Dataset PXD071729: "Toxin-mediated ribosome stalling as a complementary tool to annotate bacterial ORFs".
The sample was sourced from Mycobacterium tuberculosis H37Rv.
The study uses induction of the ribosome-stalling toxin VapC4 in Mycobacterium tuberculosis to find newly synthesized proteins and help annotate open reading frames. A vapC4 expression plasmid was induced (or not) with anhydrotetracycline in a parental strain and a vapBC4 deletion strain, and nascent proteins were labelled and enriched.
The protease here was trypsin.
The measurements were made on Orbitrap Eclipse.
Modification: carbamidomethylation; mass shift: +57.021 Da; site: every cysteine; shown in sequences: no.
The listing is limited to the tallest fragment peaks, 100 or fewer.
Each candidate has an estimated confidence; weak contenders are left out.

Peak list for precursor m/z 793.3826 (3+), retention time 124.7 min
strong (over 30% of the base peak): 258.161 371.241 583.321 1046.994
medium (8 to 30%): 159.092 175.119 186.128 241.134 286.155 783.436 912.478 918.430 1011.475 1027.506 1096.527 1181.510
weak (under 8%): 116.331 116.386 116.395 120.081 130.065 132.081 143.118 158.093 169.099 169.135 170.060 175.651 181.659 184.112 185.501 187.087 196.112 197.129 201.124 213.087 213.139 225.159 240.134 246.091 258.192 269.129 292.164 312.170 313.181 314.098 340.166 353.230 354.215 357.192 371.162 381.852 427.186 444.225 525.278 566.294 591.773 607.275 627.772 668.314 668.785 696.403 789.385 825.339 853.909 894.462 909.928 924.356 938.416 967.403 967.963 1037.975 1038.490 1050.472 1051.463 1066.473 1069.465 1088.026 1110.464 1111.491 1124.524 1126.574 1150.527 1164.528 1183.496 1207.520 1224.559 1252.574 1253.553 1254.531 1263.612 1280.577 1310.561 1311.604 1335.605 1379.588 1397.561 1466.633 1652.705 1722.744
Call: WVASVEELMNAVDESIPDPVR with a sodium ion in place of a proton (+21.982 Da) (unlocalised) (probable)
Neutral mass: 2377.126 Da
Identified fragments: 158.093 = y1-NH3, 159.092 = immonium W, 169.135 = internal PV-CO, 175.119 = y1, 197.129 = internal PV, 201.124 = internal SI, 213.087 = internal PD, 246.091 = internal MN, 258.161 = a2, 286.155 = b2, 292.164 = y5++, 353.230 = y3-H2O, 354.215 = y3-NH3, 357.192 = b3, 371.241 = y3, 444.225 = b4, 525.278 = b5-H2O, 566.294 = y5-NH3, 583.321 = y5, 696.403 = y6, 783.436 = y7, 853.909 = y15++, 894.462 = y8-H2O, 912.478 = y8, 918.430 = y16++, 967.963 = y17++, 1011.475 = y18++, 1027.506 = y9, 1038.490 = y19-NH3++, 1046.994 = y19++, 1088.026 = y20-NH3++, 1096.527 = y20++, 1126.574 = y10, 1252.574 = b11